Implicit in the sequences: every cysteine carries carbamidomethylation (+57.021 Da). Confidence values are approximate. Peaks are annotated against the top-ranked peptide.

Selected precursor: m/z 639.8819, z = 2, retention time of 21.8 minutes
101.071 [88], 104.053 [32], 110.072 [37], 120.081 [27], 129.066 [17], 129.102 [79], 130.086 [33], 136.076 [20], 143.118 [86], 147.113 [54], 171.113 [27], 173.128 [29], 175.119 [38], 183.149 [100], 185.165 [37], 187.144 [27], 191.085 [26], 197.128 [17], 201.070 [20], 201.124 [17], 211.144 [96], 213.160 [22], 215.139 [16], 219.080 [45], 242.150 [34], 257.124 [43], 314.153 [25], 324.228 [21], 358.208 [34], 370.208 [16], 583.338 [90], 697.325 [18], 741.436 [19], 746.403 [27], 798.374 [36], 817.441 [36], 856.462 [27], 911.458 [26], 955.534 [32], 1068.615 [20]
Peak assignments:
- y1-H2O, 129.102
- y1-NH3, 130.086
- y1, 147.113
- a2, 183.149
- b2, 211.144
- b3, 324.228
- y3, 358.208
- y10^2, 583.338
- y6, 741.436
- y7, 856.462
- y8, 955.534
- y9, 1068.615
Peptide: LPLVDNRLPNK
Estimated probability: 99%
Mods: none | Mass error: +2.9 ppm | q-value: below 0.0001 | Protein: Membrane protein (VSAL_II0322, B6EQU8) | Position in protein: 133-143 | Measured neutral mass: 1277.749 Da | Residues the ladder does not order: N6-L8, P9-N10

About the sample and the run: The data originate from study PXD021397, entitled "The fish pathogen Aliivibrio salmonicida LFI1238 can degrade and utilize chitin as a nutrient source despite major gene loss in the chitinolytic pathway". The sample was prepared from Aliivibrio salmonicida LFI1238. Conditions of this sample: strain: LFI1238; medium: minimal medium with 1% beta-chitin as sole carbon source; time: mid-exponential phase. Digestion: trypsin. Acquired on Q Exactive with HCD.